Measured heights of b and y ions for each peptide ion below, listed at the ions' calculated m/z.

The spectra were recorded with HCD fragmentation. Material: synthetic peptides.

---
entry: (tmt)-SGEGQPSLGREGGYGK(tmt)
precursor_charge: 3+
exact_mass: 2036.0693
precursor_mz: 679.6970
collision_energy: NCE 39
mzs: [317.20, 374.22, 376.28, 433.30, 498.28, 503.27, 560.29, 596.36, 599.82, 653.38, 675.37, 688.35, 710.40, 767.91, 785.40, 831.41, 839.45, 872.43, 985.52, 1042.54, 1052.57, 1349.74]
intensities: [35, 27, 40, 48, 8, 67, 62, 13, 6, 15, 18, 100, 42, 8, 5, 4, 20, 24, 7, 6, 5, 8]
ion: ["b1", "b2", "y1", "y2", "y7++", "b3", "b4", "y3", "b10++", "y4", "y11++", "b5", "y5", "y13++", "b6", "b15++", "y6", "b7", "b8", "b9", "y8", "y11"]

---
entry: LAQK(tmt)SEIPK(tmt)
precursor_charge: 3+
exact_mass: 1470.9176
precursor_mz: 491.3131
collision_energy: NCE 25
mzs: [185.13, 237.17, 293.71, 313.19, 335.73, 376.28, 379.24, 443.76, 473.33, 500.31, 580.38, 586.41, 644.41, 670.44, 715.46, 802.49, 886.52, 999.60]
intensities: [4, 15, 2, 2, 7, 13, 1, 20, 100, 13, 5, 18, 5, 2, 3, 7, 9, 5]
ion: ["b2", "y2++", "y3++", "b3", "b4++", "y1", "b5++", "b6++", "y2", "b7++", "y6++", "y3", "y7++", "b4", "y4", "y5", "b6", "b7"]

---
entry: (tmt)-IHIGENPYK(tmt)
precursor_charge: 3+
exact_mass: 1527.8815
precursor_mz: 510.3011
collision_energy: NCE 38
mzs: [240.66, 297.20, 318.70, 325.71, 343.25, 375.72, 376.28, 390.23, 447.26, 480.31, 495.78, 539.34, 593.40, 636.39, 650.42, 750.43, 779.46, 893.50, 936.50]
intensities: [17, 6, 28, 22, 33, 1, 57, 17, 17, 100, 2, 45, 12, 54, 6, 4, 6, 5, 2]
ion: ["b2++", "b3++", "y3++", "b4++", "b1", "y4++", "y1", "b5++", "b6++", "b2", "b7++", "y2", "b3", "y3", "b4", "y4", "b5", "b6", "y6"]

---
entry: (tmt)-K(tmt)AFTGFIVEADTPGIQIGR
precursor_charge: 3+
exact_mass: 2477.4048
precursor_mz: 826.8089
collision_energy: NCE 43
mzs: [175.12, 232.14, 294.22, 329.74, 345.22, 370.72, 403.27, 453.79, 473.28, 482.31, 555.84, 586.37, 587.43, 612.38, 643.39, 658.47, 661.92, 726.44, 740.44, 761.96, 805.53, 819.47, 841.49, 906.58, 956.52, 963.60, 1027.55, 1110.67, 1156.60, 1223.76, 1255.66, 1368.75]
intensities: [20, 8, 9, 14, 9, 5, 19, 30, 12, 100, 98, 5, 18, 37, 12, 10, 7, 7, 43, 4, 7, 4, 55, 7, 11, 17, 13, 18, 11, 4, 8, 2]
ion: ["y1", "y2", "b1++", "b2++", "y3", "y7++", "b3++", "b4++", "y4", "b5++", "b6++", "y5", "b1", "b7++", "y6", "b2", "b8++", "b9++", "y7", "b10++", "b3", "b11++", "y8", "b4", "y9", "b5", "y10", "b6", "y11", "b7", "y12", "y13"]

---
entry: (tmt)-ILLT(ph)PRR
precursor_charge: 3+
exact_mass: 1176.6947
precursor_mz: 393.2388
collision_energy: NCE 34
mzs: [175.12, 214.64, 331.22, 343.25, 428.27, 456.34, 569.42]
intensities: [40, 100, 2, 40, 6, 54, 10]
ion: ["y1", "y3++", "y2", "b1", "y3", "b2", "b3"]

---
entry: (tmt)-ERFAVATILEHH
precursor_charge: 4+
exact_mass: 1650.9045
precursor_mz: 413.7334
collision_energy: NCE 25
mzs: [156.08, 268.13, 293.14, 324.68, 367.21, 416.75, 422.18, 452.27, 502.79, 535.26, 559.33, 615.87, 648.35, 1004.57]
intensities: [20, 11, 8, 2, 2, 10, 18, 31, 100, 34, 34, 2, 4, 3]
ion: ["y1", "y4++", "y2", "y5++", "b4++", "b5++", "y3", "b6++", "b7++", "y4", "b8++", "b9++", "y5", "b7"]

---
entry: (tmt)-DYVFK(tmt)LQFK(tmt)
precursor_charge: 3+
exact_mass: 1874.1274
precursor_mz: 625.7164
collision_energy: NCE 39
mzs: [345.20, 376.28, 508.26, 523.34, 556.33, 561.38, 607.33, 612.87, 634.91, 651.40, 676.90, 684.44, 750.44, 754.40, 764.49, 765.98, 1111.66]
intensities: [100, 59, 50, 64, 64, 23, 55, 32, 45, 55, 50, 23, 18, 23, 45, 59, 9]
ion: ["b1", "y1", "b2", "y2", "b5++", "y5++", "b3", "b6++", "y6++", "y3", "b7++", "y7++", "b8++", "b4", "y4", "y8++", "b5"]

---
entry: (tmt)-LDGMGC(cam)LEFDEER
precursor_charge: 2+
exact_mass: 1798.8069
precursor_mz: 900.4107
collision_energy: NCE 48
mzs: [175.12, 304.16, 343.25, 433.20, 458.28, 515.30, 548.23, 646.34, 695.30, 703.36, 863.40, 976.48, 1105.52, 1342.54]
intensities: [100, 57, 22, 47, 56, 39, 5, 20, 7, 23, 17, 3, 2, 5]
ion: ["y1", "y2", "b1", "y3", "b2", "b3", "y4", "b4", "y5", "b5", "b6", "b7", "b8", "y11"]

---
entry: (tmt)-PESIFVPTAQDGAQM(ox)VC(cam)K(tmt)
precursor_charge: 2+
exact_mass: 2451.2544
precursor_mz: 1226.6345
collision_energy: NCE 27
mzs: [376.28, 456.27, 536.31, 543.30, 635.37, 656.38, 775.88, 782.41, 803.45, 902.52, 910.47, 1038.53, 1100.62, 1153.55, 1171.66, 1281.61, 1299.71, 1352.65, 1414.74, 1453.70, 1550.75, 1649.82, 1796.89]
intensities: [7, 10, 8, 8, 3, 21, 3, 3, 33, 100, 3, 19, 2, 3, 3, 3, 2, 2, 12, 1, 23, 2, 2]
ion: ["y1", "b2", "y2", "b3", "y3", "b4", "y12++", "y4", "b5", "b6", "y5", "y7", "b8", "y8", "b9", "y9", "b10", "y10", "b11", "y11", "y12", "y13", "y14"]

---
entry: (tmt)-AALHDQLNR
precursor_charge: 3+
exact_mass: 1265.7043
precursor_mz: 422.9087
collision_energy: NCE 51
mzs: [175.12, 289.16, 301.21, 311.70, 369.21, 372.24, 402.25, 485.33, 530.30, 645.33]
intensities: [21, 6, 100, 2, 2, 93, 3, 22, 6, 3]
ion: ["y1", "y2", "b1", "b4++", "b5++", "b2", "y3", "b3", "y4", "y5"]

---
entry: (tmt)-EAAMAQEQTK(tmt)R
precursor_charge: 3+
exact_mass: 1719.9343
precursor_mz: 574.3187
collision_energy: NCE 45
mzs: [175.12, 266.69, 359.21, 381.25, 430.25, 501.29, 532.38, 545.31, 610.83, 632.33, 633.42, 646.35, 681.87, 703.36, 773.92, 831.42, 890.53, 960.47, 1018.58, 1089.62, 1220.66]
intensities: [56, 4, 41, 13, 44, 100, 4, 7, 5, 85, 4, 9, 18, 41, 5, 13, 4, 10, 3, 11, 6]
ion: ["y1", "y2++", "b1", "y4++", "b2", "b3", "y2", "y7++", "y8++", "b4", "y3", "y9++", "y10++", "b5", "b10++", "b6", "y5", "b7", "y6", "y7", "y8"]

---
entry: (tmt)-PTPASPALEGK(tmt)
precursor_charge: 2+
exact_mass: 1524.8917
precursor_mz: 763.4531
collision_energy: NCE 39
mzs: [327.22, 376.28, 428.27, 433.30, 562.34, 596.36, 675.42, 683.39, 843.51, 851.48, 930.55, 964.57, 1001.58, 1093.61, 1098.64, 1199.68]
intensities: [9, 25, 98, 91, 44, 32, 25, 38, 100, 23, 32, 9, 11, 13, 58, 13]
ion: ["b1", "y1", "b2", "y2", "y3", "b4", "y4", "b5", "y6", "b7", "y7", "b8", "y8", "b9", "y9", "y10"]

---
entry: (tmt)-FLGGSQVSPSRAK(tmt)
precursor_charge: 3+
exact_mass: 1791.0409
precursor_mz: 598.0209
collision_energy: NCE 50
mzs: [302.21, 376.28, 377.24, 394.25, 437.77, 447.31, 487.30, 490.32, 547.34, 604.37, 623.36, 651.87, 691.40, 708.41, 787.50, 819.46, 874.53, 918.52, 973.60, 1005.56, 1101.66, 1188.69, 1189.64, 1245.71, 1302.73, 1415.82, 1416.78]
intensities: [1, 51, 100, 6, 3, 52, 2, 50, 46, 71, 1, 3, 49, 29, 13, 40, 15, 6, 7, 3, 4, 2, 2, 3, 10, 3, 2]
ion: ["y3++", "y1", "b1", "y5++", "y6++", "y2", "y7++", "b2", "b3", "b4", "y10++", "y11++", "b5", "y12++", "y5", "b6", "y6", "b7", "y7", "b8", "y8", "y9", "b10", "y10", "y11", "y12", "b12"]